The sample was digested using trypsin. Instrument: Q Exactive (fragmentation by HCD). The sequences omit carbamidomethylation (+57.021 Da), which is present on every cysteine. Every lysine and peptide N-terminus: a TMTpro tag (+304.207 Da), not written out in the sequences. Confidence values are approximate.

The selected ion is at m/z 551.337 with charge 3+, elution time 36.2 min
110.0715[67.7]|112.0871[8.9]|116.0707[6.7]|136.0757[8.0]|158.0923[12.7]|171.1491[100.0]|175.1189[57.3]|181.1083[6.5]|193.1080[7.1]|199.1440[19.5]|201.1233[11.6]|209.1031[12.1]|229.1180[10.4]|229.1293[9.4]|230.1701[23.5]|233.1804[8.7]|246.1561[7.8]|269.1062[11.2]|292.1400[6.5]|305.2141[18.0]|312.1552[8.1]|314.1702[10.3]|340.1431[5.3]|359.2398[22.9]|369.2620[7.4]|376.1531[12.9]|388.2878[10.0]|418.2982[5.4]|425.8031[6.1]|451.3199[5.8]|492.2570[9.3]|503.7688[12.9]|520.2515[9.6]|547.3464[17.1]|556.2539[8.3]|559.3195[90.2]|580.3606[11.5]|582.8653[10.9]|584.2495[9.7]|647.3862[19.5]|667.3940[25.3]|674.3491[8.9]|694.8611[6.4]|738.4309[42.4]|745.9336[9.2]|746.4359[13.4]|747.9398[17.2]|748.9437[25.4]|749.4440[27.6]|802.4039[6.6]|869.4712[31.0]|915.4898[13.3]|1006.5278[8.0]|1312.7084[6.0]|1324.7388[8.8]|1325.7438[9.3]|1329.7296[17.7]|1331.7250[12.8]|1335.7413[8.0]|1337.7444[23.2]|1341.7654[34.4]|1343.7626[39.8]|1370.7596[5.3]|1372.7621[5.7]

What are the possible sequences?
KLQDAEIAR
Confidence: almost certain, 99%

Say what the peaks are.
mz,ion
175.1189,y(1)
246.1561,y(2)
359.2398,y(3)
559.3195,y(5)
674.3491,y(6)
802.4039,y(7)
915.4898,y(8)
369.2620,b(1)++
425.8031,b(2)++
547.3464,b(4)++
582.8653,b(5)++
647.3862,b(6)++
158.0923,y(1)-NH3
229.1293,y(2)-NH3
314.1702,int(AEI)
112.0871,R-NH3 immonium
305.2141,cleaved tag

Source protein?
Protein S100-A6 (S100A6, P06703), residues 47 to 55.

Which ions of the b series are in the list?
b1, b2, b4, b5 and b6.

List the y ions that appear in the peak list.
y1, y2, y3, y5, y6, y7 and y8.